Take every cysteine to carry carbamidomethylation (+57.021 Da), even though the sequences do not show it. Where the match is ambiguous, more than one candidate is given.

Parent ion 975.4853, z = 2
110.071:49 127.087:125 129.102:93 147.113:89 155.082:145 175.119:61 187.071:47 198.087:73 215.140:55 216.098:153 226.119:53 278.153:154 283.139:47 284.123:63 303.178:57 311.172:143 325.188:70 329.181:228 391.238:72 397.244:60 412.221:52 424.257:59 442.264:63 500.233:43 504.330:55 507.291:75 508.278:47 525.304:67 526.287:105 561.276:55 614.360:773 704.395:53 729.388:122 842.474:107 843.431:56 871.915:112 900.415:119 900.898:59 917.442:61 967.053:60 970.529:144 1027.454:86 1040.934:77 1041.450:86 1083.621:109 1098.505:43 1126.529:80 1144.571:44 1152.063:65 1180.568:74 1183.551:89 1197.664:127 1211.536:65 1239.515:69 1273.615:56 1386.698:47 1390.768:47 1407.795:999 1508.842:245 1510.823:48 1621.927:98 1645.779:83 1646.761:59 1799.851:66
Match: AIDYTIENIFESAPNPR
Probability correct: 90%
Calculated monoisotopic mass: 1948.9531 Da
Precursor mass error: +1.5 ppm
Explained intensity: 6%
From protein: Collagen alpha-3(VI) chain (COL6A3, E1BB91)
Organism: Bos taurus
Measured neutral mass: 1948.956 Da
Stretches of unproven order: A1-T5, N8-I9, F10-P16
Assigned peaks: 900.415 = y8-NH3+ | 175.119 = y1+ | 917.442 = y8+ | 1273.615 = y11+ | 1386.698 = y12+ | 1144.571 = y10+

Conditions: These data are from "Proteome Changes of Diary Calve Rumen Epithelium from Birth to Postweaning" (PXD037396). Organism: Bos taurus. The study follows how the rumen epithelium of dairy calves changes in protein make-up from birth to after weaning. Male Holstein calves were sampled at day 0, 30, 60 and 90 of age, five per age. Their rumen epithelium was profiled by label-free shotgun proteomics. Experimental condition: strain: Holstein; material: rumen epithelium. Cleaved with trypsin. Data were collected with HCD fragmentation on Q Exactive HF.